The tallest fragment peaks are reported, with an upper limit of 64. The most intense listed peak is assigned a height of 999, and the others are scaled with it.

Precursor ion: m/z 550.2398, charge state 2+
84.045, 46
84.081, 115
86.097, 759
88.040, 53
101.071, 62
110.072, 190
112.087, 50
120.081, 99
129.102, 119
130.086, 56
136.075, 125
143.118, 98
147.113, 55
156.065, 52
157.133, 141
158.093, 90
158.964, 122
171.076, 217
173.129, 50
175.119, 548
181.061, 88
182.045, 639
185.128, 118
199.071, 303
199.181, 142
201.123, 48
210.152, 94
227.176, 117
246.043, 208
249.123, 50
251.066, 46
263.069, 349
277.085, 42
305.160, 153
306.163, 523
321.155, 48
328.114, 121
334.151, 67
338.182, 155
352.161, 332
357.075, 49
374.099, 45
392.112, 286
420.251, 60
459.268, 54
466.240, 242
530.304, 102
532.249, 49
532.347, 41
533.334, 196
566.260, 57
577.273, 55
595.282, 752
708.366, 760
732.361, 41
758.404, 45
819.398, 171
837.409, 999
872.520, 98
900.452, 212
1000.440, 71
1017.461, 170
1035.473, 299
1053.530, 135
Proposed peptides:
  DM[Oxidation]ELEQYR (confident, 99%)
Formula: C45H70N12O18S | Mass error: -0.1 ppm | Bond coverage: 6 of 7 | Protein: ATPase component (HGP, A0A2K5AS36) | Location: 126-133 | Order not shown by the fragments: D1-M2
Labelled peaks: imm E-18 84.05, imm L/I 86.10, a(1) 88.04, imm Q 101.07, imm R-17 112.09, imm Y 136.08, y(1)-17 158.09, y(1) 175.12, b(2)-64 199.07, b(2) 263.07, int. M[Oxidation]E 277.09, y(2)-17 321.16, b(3)-64 328.11, y(2) 338.18, b(3)-18 374.10, b(3) 392.11, y(3) 466.24, y(4)-18 577.27, y(4) 595.28, y(5) 708.37, y(6)-18 819.40, y(6) 837.41

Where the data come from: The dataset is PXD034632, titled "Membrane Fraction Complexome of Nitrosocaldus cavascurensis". The origin of the sample is Candidatus Nitrosocaldus cavascurensis. Experimental condition: material: cell membrane fraction; medium: freshwater medium with 1 mM ammonium chloride and 1 mM pyruvate; setting: bioreactor batch culture at 68 °C, pH 7.0; extract: n-dodecyl-beta-D-maltoside solubilized membrane proteins, blue-native PAGE gel bands. The peptides result from digestion with trypsin. The mass spectrometer was Q Exactive HF. The software merged each recognised isotope cluster into one peak at charge 1.